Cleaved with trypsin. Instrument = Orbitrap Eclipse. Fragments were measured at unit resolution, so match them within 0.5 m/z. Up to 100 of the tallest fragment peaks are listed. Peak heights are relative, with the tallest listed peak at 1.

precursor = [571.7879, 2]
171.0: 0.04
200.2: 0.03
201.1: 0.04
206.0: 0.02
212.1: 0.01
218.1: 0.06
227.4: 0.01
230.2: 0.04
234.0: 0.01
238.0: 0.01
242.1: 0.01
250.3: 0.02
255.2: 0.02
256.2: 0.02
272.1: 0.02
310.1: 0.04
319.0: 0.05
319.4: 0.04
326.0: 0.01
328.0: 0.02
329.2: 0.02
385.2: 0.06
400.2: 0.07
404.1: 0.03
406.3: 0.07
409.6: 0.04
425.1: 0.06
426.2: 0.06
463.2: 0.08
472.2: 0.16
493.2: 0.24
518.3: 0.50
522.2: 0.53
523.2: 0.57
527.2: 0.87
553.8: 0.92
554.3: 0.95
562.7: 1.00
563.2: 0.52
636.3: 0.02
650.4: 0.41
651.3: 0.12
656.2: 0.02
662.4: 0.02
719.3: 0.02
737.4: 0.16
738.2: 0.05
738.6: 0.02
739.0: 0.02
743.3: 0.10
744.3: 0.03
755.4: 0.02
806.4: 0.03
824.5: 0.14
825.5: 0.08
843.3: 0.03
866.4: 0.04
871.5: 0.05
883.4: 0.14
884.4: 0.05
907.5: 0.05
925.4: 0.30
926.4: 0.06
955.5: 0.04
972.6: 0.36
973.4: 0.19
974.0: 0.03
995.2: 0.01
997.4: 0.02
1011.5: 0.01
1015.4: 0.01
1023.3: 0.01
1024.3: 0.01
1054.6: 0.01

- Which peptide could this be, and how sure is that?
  {"AVTKYSSSTQA": "firm, 99%"}

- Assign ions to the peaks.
  171.0 -> b(2), 200.2 -> y(2)-H2O, 201.1 -> y(2)-NH3, 218.1 -> y(2), 272.1 -> b(3), 319.0 -> y(3), 400.2 -> b(4), 406.3 -> y(4), 463.2 -> b(9)++, 493.2 -> y(5), 527.2 -> b(10)++ or y(10)-H2O++, 562.7 -> precursor-H2O++, 650.4 -> b(6), 651.3 -> b(6) 13C, 737.4 -> b(7), 738.2 -> b(7) 13C, 743.3 -> y(7), 744.3 -> y(7) 13C, 806.4 -> b(8)-H2O, 824.5 -> b(8), 825.5 -> b(8) 13C, 871.5 -> y(8), 907.5 -> b(9)-H2O, 925.4 -> b(9), 926.4 -> b(9) 13C, 955.5 -> y(9)-NH3, 972.6 -> y(9), 973.4 -> y(9) 13C